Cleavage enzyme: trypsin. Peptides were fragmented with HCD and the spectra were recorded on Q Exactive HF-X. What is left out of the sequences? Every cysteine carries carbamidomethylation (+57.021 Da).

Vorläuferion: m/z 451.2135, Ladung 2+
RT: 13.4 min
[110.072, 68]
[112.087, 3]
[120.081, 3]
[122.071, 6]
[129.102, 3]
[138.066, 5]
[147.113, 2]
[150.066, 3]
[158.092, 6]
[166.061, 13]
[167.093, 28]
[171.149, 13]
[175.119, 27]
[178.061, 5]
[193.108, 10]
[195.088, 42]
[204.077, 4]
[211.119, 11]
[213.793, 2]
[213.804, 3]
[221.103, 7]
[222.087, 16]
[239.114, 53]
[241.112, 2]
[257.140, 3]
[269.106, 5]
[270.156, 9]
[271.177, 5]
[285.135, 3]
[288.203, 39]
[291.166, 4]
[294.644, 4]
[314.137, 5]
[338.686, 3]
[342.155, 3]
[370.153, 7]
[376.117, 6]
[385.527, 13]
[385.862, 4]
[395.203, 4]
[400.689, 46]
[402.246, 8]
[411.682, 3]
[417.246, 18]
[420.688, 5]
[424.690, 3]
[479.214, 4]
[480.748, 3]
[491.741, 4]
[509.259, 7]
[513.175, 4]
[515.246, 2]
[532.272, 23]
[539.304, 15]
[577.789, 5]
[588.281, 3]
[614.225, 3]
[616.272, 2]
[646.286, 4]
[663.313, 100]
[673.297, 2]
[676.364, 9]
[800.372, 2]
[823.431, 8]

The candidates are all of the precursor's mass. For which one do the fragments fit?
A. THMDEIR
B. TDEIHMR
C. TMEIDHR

Choice A (THMDEIR).

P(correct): 0.99
Marked peaks:
Imm-H: 110.072
Imm-R-NH3: 112.087
y(1)-NH3: 158.092
y(1): 175.119
a(2): 211.119
b(2)-H2O: 221.103
b(2): 239.114
int. HM-CO: 241.112
int. HM: 269.106
y(2)-NH3: 271.177
y(2): 288.203
b(3): 370.153
int. MDE: 376.117
y(6)++: 400.689
y(3): 417.246
int. HMDE: 513.175
y(4)-NH3: 515.246
y(4): 532.272
b(5): 614.225
y(5)-NH3: 646.286
y(5): 663.313
y(6): 800.372